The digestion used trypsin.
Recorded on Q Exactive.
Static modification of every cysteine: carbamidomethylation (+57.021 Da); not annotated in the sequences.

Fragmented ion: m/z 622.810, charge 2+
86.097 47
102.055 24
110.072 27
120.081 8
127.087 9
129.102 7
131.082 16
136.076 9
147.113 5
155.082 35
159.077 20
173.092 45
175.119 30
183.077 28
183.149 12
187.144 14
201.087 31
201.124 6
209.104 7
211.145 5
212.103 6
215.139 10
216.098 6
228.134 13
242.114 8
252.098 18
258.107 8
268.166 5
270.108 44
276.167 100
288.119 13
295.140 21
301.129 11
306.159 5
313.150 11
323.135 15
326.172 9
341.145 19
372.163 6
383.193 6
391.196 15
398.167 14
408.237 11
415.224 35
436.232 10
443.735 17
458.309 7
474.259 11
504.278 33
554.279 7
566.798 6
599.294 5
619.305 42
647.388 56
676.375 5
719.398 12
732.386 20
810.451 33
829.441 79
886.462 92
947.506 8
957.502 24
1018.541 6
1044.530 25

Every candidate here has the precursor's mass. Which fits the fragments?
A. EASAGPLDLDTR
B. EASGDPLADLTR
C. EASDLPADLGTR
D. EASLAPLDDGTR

A, that is, EASAGPLDLDTR. b and y ions matched to peaks: 14 for A, 7 for B, 6 for C and 6 for D.

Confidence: 0.99
Marked peaks: L/I immonium (86.10), a(1) (102.06), int. GP-CO (127.09), int. AS-CO (131.08), int. GP (155.08), int. AS (159.08), a(2) (173.09), y(1) (175.12), b(2)-H2O (183.08), int. PL-CO (183.15), b(2) (201.09), int. PL (211.15), int. SAG (216.10), int. GPL (268.17), b(3)-H2O (270.11), y(2) (276.17), b(3) (288.12), int. SAGP (313.15), int. PLD (326.17), b(4)-H2O (341.15), int. GPLD (383.19), y(3) (391.20), b(5)-H2O (398.17), y(7)++ (415.22), y(8)++ (443.74), y(4) (504.28), int. PLDLD (554.28), y(5) (619.31), y(6) (732.39), y(7) (829.44), y(8) (886.46), y(9) (957.50), y(10) (1044.53)